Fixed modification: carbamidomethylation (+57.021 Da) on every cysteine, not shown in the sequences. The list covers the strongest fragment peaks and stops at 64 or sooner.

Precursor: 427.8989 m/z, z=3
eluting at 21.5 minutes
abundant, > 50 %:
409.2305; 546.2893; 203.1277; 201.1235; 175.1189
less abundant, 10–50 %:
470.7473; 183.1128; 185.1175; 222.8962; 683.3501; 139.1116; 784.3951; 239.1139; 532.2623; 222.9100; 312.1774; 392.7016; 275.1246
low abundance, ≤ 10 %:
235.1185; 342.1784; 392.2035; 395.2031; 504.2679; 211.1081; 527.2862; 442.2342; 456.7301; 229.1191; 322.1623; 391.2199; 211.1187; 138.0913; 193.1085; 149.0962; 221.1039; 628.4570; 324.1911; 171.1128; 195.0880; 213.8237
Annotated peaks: 175.1189 [y1]; 312.1774 [y2]; 409.2305 [y3]; 546.2893 [y4]; 683.3501 [y5]; 342.1784 [y5++]; 784.3951 [y6]; 392.7016 [y6++]; 442.2342 [y7++]; 470.7473 [y8++]; 527.2862 [y9++]; 229.1191 [b2]; 391.2199 [y3-H2O]; 392.2035 [y3-NH3]; 211.1081 [b2-H2O]; 324.1911 [b3-H2O]; 201.1235 [a2]; 171.1128 [internal IG]; 211.1187 [internal TH-CO]; 221.1039 [internal TH-H2O]; 235.1185 [internal HP]; 239.1139 [internal TH]; 275.1246 [internal HH]; 395.2031 [internal GVTH]
Peptide: EVIGVTHHPHR
How sure: confident, 99%
Mods: none; Formula: C56H88N20O15; Theoretical neutral mass: 1280.6738 Da; Mass error: +0.8 ppm; Protein: WD40 repeat-containing protein SMU1 (KK1_041204, A0A151R5C7); Species: Cajanus cajan; Order not fixed by the main ion series: E1-V2

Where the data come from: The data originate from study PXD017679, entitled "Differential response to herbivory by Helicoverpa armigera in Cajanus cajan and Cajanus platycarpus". Derived from Cajanus cajan. Experimental condition: material: leaf. The digestion used trypsin. Measurements were performed with Q Exactive HF as the instrument.